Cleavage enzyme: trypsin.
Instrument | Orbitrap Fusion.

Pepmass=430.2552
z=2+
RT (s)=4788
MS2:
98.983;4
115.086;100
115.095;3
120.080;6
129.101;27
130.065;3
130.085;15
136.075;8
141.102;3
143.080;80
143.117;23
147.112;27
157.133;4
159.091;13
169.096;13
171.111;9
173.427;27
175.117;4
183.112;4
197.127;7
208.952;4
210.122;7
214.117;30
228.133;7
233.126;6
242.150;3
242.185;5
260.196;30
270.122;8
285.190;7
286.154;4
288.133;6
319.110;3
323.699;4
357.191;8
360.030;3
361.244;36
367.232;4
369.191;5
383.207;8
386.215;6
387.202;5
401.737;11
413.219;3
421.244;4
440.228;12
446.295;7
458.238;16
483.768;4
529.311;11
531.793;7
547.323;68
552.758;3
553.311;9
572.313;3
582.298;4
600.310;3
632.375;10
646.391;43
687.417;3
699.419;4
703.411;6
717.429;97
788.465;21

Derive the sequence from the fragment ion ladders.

Neutral precursor mass: 858.496 Da, from m/z 430.2552 at charge 2+.

For the y series, read from the C-terminus and start from water plus a proton (19.018):
y1 147.112: +128.094 = K
y2 260.196: +113.084 = L/I
y3 361.244: +101.048 = T
y4 547.323: +186.079 = W
y5 646.391: +99.068 = V
y6 717.429: +71.038 = A
y7 788.465: +71.036 = A
How far from the last y ion to MH+? 71.04 = A

In the b series, reading runs from the N-terminus and begins at a proton (1.007):
b2 143.080: +142.073 = perhaps A + A
b3 214.117: +71.037 = A
b? 600.310: +386.193 = an unread stretch
Taking water and the last b ion from MH+ leaves 241.18 = perhaps K + L/I (order unknown)

Result: AAAVWTLK, 858.496 Da (calculated). The mass differences alone cannot distinguish L from I.

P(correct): 0.99
Labelled peaks:
- y1, 147.112
- y2, 260.196
- y3, 361.244
- y4, 547.323
- y5, 646.391
- y5^2, 323.699
- y6, 717.429
- y7, 788.465
- b2, 143.080
- b3, 214.117
- b6, 600.310
- y1-18, 129.101
- y1-17, 130.085
- y2-18, 242.185
- y4-18, 529.311
- y6-18, 699.419
- b6-18, 582.298
- a2, 115.086
- a6, 572.313
- precursor-18^2, 421.244
- int(AV-28), 143.117
- int(AV), 171.111
- int(AAV), 242.150
- int(WT-18), 270.122
- int(VW), 286.154
- int(WT), 288.133
- int(AVW), 357.191
- int(VWT-18), 369.191
- int(VWT), 387.202
- int(AVWT), 458.238
- Imm-W, 159.091